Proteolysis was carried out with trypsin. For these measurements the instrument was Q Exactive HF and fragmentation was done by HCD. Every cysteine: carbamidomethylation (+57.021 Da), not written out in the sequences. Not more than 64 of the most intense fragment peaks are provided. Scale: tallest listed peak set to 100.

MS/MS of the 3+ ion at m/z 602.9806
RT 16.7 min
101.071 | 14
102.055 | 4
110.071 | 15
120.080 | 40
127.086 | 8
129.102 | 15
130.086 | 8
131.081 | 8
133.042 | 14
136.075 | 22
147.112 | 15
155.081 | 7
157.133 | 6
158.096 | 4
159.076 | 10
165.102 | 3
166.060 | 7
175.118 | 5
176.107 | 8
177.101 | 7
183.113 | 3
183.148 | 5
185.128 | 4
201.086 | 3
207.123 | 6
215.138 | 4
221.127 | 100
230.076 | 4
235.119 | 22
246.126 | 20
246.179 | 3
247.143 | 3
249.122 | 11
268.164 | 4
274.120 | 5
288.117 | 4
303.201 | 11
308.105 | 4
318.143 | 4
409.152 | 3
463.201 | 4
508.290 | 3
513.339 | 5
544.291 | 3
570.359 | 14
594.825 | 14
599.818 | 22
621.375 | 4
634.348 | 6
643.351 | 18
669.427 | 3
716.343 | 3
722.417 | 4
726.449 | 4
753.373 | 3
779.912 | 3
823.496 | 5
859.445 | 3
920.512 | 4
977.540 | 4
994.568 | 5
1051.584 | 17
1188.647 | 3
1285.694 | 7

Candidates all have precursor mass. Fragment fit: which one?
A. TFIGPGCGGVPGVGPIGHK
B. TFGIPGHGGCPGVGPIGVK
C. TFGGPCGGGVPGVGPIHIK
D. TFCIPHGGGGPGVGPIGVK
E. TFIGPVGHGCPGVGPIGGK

TFCIPHGGGGPGVGPIGVK, choice D. Series b and y, matched ions: 3 for A, 10 for B, 3 for C, 17 for D and 4 for E.

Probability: 0.99
Peak assignments: 110.07 imm H, 120.08 imm F, 127.09 internal GP-CO, 129.10 y1-H2O, 130.09 y1-NH3, 133.04 imm C(cam), 147.11 y1, 155.08 internal GP, 207.12 internal PH-CO, 221.13 a2, 235.12 internal PH, 246.13 internal CI-CO, 246.18 y2, 249.12 b2, 268.16 internal GPI, 274.12 internal CI, 303.20 y3, 308.11 internal FC, 409.15 b3, 463.20 internal PHGGGG, 513.34 y5, 570.36 y6, 594.83 y14^2, 643.35 y15^2, 669.43 y7, 726.45 y8, 779.91 y17^2, 823.50 y9, 920.51 y11-NH3, 977.54 y12-NH3, 994.57 y12, 1051.58 y13, 1188.65 y14, 1285.69 y15